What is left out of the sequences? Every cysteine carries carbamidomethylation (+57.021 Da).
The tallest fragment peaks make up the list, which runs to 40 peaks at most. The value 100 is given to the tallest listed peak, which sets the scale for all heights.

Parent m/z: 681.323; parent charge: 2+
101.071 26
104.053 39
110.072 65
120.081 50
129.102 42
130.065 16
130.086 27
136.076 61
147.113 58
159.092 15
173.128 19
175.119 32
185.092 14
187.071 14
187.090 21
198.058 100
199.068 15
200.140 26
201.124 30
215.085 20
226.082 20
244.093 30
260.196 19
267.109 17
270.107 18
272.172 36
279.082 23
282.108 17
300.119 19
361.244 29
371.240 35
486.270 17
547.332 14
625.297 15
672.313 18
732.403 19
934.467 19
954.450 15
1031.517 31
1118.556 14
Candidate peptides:
1. QDSPSDFVDVPR - very high, 99%
PTMs: none
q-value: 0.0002
Protein match: Methionine synthase reductase (mtrr-1, Q17574)
Protein positions: 554-565
Precursor neutral mass: 1360.631 Da
Residues whose order the peaks leave open: Q1-D2, S5-D6, F7-V8
Peak assignments:
| m/z | ion |
|---|---|
| 101.071 | a_1 |
| 120.081 | imm(F) |
| 175.119 | y_1 |
| 226.082 | b_2-H2O |
| 244.093 | b_2 |
| 272.172 | y_2 |
| 282.108 | internal DSP-H2O |
| 300.119 | internal DSP |
| 371.240 | y_3 |
| 486.270 | y_4 |
| 672.313 | parent-H2O++ |
| 732.403 | y_6 |
| 934.467 | y_8 |
| 1031.517 | y_9 |
| 1118.556 | y_10 |

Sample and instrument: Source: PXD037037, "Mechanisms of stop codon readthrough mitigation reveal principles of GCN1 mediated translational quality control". Species in the dataset: Caenorhabditis elegans and Homo sapiens. Protein cleavage by trypsin. Fragmentation: HCD; instrument: Q Exactive HF.